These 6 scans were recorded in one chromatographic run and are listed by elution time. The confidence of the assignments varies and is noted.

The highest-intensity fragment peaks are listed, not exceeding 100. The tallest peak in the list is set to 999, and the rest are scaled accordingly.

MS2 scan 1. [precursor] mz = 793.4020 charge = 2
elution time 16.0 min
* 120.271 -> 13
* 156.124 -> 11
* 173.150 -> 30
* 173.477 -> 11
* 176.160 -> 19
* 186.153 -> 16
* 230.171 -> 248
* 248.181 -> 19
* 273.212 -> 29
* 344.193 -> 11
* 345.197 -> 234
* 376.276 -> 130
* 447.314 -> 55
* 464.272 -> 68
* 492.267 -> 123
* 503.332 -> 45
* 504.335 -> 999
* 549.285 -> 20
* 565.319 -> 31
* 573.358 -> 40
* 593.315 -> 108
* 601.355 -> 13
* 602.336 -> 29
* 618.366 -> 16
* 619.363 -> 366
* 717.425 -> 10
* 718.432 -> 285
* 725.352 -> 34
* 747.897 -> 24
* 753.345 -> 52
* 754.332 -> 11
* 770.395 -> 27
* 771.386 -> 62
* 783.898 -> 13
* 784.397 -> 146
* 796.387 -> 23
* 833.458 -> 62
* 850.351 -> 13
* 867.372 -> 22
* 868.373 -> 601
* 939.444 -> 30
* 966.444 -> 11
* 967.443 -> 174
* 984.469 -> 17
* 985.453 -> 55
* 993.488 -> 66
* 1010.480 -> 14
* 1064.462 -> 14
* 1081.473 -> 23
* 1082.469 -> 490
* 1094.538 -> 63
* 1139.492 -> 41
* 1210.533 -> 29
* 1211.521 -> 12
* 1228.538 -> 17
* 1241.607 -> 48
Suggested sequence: [+229.1629]-DFTC[+57.0215]DVN[+0.9840]GAK[+229.1629]
Probability correct: 0.99
Next best: -
PTMs: a TMT 6/10/11-plex tag on the N-terminus, carbamidomethylation on C4, deamidation on N7 and a TMT 6/10/11-plex tag on K10; Calculated mass: 1584.7860 Da; Bonds covered: 9 of 9
Peak identities:
376.28	y1
447.31	y2
504.34	y3
619.36	y4
718.43	y5
833.46	y6
993.49	y7
1094.54	y8
1241.61	y9
345.20	b1
492.27	b2
593.32	b3
753.35	b4
868.37	b5
967.44	b6
1082.47	b7
1139.49	b8
1210.53	b9
601.36	y4-H2O
602.34	y4-NH3
1064.46	b7-H2O
464.27	a2
565.32	a3
725.35	a4
939.44	a6
784.40	parent-H2O++
230.17	whole tag

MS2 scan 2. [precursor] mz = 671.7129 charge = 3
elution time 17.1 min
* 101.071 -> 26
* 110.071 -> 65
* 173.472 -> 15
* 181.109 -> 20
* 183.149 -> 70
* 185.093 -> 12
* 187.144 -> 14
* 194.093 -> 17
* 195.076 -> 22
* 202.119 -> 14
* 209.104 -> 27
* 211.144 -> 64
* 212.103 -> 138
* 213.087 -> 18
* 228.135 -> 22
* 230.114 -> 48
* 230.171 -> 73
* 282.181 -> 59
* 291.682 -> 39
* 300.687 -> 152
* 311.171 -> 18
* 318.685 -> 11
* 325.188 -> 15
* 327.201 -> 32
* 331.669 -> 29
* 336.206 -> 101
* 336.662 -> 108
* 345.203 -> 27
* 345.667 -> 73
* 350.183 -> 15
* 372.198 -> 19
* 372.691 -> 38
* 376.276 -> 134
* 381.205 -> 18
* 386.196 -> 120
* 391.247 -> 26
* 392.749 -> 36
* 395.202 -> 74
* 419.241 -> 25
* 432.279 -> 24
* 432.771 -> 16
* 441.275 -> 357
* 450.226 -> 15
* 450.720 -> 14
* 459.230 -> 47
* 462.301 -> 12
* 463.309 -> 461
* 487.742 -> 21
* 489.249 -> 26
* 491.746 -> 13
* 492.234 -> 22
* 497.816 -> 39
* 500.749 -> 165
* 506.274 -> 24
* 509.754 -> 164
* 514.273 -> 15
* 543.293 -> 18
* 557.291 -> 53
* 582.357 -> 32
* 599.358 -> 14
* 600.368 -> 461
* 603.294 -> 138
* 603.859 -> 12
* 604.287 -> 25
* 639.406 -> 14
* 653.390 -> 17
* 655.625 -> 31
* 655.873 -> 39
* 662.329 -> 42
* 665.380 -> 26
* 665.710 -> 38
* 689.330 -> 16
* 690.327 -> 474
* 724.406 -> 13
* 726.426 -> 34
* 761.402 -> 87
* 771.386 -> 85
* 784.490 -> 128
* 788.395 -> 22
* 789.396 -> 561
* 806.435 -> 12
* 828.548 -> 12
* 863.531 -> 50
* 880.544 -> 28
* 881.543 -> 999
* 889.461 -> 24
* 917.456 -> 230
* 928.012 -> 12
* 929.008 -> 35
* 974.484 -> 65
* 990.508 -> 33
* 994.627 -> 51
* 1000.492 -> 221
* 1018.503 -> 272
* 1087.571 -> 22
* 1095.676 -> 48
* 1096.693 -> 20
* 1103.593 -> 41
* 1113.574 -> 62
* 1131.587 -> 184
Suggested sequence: [+229.1629]-DSGNSVQTLPLAHSK[+229.1629] isolated at M+1
Probability correct: 0.99
Next best: -
PTMs: a TMT 6/10/11-plex tag on the N-terminus and a TMT 6/10/11-plex tag on K15; Calculated mass: 2011.1104 Da; Bonds covered: 12 of 14
Peak identities:
376.28	y1
463.31	y2
600.37	y3
300.69	y3++
336.21	y4++
784.49	y5
392.75	y5++
881.54	y6
441.28	y6++
994.63	y7
497.82	y7++
1095.68	y8
489.25	b3
603.29	b4
690.33	b5
789.40	b6
917.46	b7
1018.50	b8
1131.59	b9
582.36	y3-H2O
291.68	y3-H2O++
653.39	y4-H2O
327.20	y4-H2O++
863.53	y6-H2O
603.86	y9-NH3++
771.39	b6-H2O
1000.49	b8-H2O
1113.57	b9-H2O
662.33	a5
761.40	a6
889.46	a7
990.51	a8
1103.59	a9
665.38	parent-H2O+++
665.71	parent-NH3+++
181.11	internal-AH-CO
183.15	internal-LP-CO
202.12	internal-QT-CO
209.10	internal-AH
211.14	internal-LP
212.10	internal-QT-H2O
228.14	internal-VQ
230.11	internal-QT
282.18	internal-PLA
419.24	internal-PLAH
506.27	internal-PLAHS
101.07	imm(Q)
110.07	imm(H)
230.17	whole tag

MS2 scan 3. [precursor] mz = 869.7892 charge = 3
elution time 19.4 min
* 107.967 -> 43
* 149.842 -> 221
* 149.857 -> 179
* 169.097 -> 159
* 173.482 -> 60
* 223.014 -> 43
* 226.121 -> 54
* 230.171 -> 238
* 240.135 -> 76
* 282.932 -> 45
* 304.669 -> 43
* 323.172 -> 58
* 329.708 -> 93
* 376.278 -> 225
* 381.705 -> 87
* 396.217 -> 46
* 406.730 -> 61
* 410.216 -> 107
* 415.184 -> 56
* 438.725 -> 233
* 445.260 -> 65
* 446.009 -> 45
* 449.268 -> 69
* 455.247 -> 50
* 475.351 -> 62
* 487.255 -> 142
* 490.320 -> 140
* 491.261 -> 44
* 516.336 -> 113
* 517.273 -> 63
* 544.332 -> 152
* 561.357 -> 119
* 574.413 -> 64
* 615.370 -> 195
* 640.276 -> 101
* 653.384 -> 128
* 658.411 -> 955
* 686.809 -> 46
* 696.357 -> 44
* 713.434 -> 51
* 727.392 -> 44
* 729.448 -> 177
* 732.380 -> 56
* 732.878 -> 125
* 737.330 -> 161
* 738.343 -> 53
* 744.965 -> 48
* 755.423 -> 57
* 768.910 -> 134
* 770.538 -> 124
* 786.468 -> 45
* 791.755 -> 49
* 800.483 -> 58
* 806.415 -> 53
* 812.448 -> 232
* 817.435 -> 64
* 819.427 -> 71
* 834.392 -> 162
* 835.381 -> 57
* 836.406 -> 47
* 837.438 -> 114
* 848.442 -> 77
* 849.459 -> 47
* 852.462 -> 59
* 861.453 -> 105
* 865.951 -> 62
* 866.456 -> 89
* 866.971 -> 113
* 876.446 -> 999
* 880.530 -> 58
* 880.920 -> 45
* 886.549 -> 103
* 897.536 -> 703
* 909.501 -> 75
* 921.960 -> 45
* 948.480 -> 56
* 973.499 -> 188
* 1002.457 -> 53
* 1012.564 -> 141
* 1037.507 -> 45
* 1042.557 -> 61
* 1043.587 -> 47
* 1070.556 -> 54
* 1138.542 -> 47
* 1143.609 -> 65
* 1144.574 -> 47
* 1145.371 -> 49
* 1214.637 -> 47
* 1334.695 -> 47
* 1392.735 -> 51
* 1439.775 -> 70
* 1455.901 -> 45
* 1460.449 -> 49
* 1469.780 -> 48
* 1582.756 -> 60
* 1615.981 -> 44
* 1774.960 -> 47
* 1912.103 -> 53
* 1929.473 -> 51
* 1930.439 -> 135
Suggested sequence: [+229.1629]-GSAVAM[+15.9949]GGPPPPQAMDPAAPANK[+229.1629] isolated at M+1
Probability correct: 0.99
Next best: -
PTMs: a TMT 6/10/11-plex tag on the N-terminus, oxidation on M6 and a TMT 6/10/11-plex tag on K23; Calculated mass: 2605.3398 Da; Bonds covered: 18 of 22
Peak identities:
376.28	y1
490.32	y2
561.36	y3
658.41	y4
329.71	y4++
729.45	y5
800.48	y6
897.54	y7
449.27	y7++
1012.56	y8
1143.61	y9
1214.64	y10
1439.78	y12
768.91	y13++
817.44	y14++
865.95	y15++
445.26	b3
544.33	b4
615.37	b5
819.43	b7
876.45	b8
973.50	b9
1070.56	b10
1392.74	b13
755.42	b7-CH4SO
812.45	b8-CH4SO
909.50	b9-CH4SO
516.34	a4
1042.56	a10
169.10	internal-PA
226.12	internal-PQ
240.14	internal-PAA
323.17	internal-PPQ
491.26	internal-PPPQA
640.28	internal-PPQAMD
230.17	whole tag
866.46	y15++ M+1

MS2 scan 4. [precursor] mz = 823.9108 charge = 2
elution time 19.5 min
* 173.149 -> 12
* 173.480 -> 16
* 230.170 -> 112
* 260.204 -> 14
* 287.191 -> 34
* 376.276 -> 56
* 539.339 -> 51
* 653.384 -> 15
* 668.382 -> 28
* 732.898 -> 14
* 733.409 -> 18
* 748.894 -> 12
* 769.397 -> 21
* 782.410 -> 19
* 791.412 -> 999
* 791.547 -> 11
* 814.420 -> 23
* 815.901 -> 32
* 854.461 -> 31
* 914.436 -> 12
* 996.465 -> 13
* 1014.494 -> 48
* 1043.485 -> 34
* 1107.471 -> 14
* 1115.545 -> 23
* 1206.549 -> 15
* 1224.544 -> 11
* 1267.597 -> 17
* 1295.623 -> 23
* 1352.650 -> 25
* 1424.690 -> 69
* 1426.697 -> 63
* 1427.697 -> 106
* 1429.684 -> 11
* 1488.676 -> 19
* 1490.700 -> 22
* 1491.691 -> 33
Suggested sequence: [+229.1629]-GPM[+15.9949]TC[+57.0215]WEYK[+229.1629] isolated at M+1
Probability correct: 0.95
Next best: -
PTMs: a TMT 6/10/11-plex tag on the N-terminus, oxidation on M3, carbamidomethylation on C5 and a TMT 6/10/11-plex tag on K9; Calculated mass: 1644.8046 Da; Bonds covered: 7 of 8
Peak identities:
376.28	y1
539.34	y2
668.38	y3
854.46	y4
1014.49	y5
1115.55	y6
287.19	b1
1107.47	b7
1295.62	y8-CH4SO
914.44	b6-CH4SO
1043.49	b7-CH4SO
1206.55	b8-CH4SO
791.41	parent-CH4SO++
230.17	whole tag

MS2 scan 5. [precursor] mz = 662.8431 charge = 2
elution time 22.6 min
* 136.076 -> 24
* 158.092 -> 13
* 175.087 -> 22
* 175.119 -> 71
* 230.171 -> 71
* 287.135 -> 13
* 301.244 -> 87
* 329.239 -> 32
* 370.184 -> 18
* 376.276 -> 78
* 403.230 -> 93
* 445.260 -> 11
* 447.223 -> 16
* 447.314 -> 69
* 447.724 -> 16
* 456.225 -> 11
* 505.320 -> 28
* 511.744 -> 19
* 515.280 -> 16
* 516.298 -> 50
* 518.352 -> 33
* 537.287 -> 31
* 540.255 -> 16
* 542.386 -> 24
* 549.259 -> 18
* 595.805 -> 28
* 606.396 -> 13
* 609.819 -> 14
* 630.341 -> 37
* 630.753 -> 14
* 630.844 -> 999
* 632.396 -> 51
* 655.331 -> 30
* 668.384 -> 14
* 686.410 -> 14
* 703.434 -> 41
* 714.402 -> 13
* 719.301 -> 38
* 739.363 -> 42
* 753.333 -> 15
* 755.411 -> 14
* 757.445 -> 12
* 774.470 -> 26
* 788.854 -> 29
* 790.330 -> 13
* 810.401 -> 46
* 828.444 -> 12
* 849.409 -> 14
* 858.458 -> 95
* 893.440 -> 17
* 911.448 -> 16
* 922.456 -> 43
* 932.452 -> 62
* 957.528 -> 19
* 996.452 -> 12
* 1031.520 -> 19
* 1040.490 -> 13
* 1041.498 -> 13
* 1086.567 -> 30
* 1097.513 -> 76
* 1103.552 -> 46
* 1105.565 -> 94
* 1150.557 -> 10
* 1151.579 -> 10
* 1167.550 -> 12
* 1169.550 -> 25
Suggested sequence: [+229.1629]-VM[+15.9949]LW[+31.9898]DVER
Probability correct: 0.40
Next best: -
Peak identities:
175.12	y1
403.23	y3
849.41	y6
996.45	y7
329.24	b1
922.46	b5
1150.56	b7
158.09	y1-NH3
287.14	y2-NH3
719.30	y5-NH3
932.45	y7-CH4SO
858.46	b5-CH4SO
957.53	b6-CH4SO
1086.57	b7-CH4SO
301.24	a1
630.84	parent-CH4SO++
230.17	whole tag

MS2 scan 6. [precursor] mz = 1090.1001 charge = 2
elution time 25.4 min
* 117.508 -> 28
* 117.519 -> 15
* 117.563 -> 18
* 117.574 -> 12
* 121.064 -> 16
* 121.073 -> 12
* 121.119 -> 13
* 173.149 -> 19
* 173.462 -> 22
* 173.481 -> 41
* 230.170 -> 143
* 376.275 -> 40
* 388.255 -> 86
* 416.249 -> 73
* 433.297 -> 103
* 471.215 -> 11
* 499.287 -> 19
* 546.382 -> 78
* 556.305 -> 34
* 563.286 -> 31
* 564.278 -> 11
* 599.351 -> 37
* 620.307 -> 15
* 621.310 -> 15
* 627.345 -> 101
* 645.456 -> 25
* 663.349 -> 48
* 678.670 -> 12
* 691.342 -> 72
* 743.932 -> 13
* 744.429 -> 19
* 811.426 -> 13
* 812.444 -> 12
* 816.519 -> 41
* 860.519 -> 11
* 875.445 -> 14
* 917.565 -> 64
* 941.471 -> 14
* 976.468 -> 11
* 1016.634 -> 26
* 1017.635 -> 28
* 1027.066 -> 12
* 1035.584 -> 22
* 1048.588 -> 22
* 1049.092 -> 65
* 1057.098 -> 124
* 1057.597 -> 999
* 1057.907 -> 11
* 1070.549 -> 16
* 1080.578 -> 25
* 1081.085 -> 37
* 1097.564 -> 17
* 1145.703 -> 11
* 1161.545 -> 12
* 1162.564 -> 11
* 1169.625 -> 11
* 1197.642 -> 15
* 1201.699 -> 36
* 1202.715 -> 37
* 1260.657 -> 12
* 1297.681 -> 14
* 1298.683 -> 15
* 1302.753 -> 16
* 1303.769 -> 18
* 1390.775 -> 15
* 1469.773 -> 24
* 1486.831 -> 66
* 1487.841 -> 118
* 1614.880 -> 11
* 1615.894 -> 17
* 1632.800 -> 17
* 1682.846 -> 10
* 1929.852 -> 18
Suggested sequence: [+229.1629]-WM[+15.9949]GAPSTGQVTGNVLGK[+229.1629] isolated at M+2
Probability correct: 0.98
Next best: -
PTMs: a TMT 6/10/11-plex tag on the N-terminus, oxidation on M2 and a TMT 6/10/11-plex tag on K17; Calculated mass: 2176.1716 Da; Bonds covered: 13 of 16
Peak identities:
376.28	y1
433.30	y2
546.38	y3
645.46	y4
816.52	y6
917.57	y7
1016.63	y8
1201.70	y10
1302.75	y11
1486.83	y13
743.93	y13++
1614.88	y15
416.25	b1
563.29	b2
620.31	b3
691.34	b4
875.45	b6
976.47	b7
1161.55	b9
499.29	b2-CH4SO
556.31	b3-CH4SO
627.35	b4-CH4SO
811.43	b6-CH4SO
1097.56	b9-CH4SO
1297.68	b11-CH4SO
388.26	a1
663.35	a4
1057.10	parent-CH4SO++
1080.58	parent-NH3++
230.17	whole tag
621.31	b3 M+1
744.43	y13++ M+1
1017.64	y8 M+1
1057.60	parent-CH4SO++ M+1
1081.09	parent-NH3++ M+1
1298.68	b11-CH4SO M+1
1487.84	y13 M+1
1615.89	y15 M+1

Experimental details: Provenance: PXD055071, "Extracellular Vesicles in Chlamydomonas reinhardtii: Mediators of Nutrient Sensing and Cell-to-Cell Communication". The biological source of the sample is Chlamydomonas reinhardtii. Recorded for this sample: material: extracellular vesicles from culture medium. Digestion of the proteins employed trypsin. Note that the data were acquired on Orbitrap Fusion with HCD fragmentation.